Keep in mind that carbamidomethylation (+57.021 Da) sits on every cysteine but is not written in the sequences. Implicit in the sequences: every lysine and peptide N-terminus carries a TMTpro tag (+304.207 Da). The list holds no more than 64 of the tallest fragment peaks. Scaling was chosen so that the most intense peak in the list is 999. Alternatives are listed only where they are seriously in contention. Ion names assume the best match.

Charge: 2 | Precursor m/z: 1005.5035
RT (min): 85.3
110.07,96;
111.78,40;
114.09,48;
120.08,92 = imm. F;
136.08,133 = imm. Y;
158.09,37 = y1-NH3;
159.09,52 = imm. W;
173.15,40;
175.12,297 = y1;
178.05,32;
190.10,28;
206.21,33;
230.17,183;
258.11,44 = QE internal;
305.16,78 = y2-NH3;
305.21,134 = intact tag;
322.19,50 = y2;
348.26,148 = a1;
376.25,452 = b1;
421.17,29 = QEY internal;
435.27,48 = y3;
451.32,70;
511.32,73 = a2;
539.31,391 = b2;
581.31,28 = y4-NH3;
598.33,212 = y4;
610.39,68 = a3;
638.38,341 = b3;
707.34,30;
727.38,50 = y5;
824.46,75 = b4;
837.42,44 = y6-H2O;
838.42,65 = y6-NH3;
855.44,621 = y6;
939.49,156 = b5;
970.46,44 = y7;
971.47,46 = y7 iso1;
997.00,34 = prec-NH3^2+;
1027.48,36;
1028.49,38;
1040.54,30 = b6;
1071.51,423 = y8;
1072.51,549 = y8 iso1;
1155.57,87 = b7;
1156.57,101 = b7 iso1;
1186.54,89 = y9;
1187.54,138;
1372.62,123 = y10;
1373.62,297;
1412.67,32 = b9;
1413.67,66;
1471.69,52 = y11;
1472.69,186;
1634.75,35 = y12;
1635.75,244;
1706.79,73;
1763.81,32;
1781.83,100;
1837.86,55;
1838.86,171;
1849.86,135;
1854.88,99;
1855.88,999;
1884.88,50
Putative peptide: AYVWDTDQEYLFR
Chance of being right: 0.99
PTMs: only the fixed ones
Formula: C88[13C]7H133N19[15N]2O27
Intensity explained: 62%
Backbone bonds with an ion: 12 of 12
Organism: Mus musculus
Neutral mass: 2008.992 Da
Residues whose order the peaks leave open: none

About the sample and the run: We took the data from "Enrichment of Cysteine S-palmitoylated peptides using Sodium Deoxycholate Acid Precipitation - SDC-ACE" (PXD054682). The study covers Acyrthosiphon pisum and Mus musculus. Conditions of this sample: material: tissue membrane protein fraction (pooled TMT mix of six tissues); tmt channels: kidney, heart, brain, liver, brown adipose tissue, white adipose tissue (2 replicates each), tissue mixture; extract: SDC-ACE enriched de-palmitoylated peptides; method: TMTpro labelling, high pH RP fractionation, Orbitrap Exploris 480, HCD; fraction: high pH fraction 04. Protease: trypsin. Spectra were acquired by HCD fragmentation.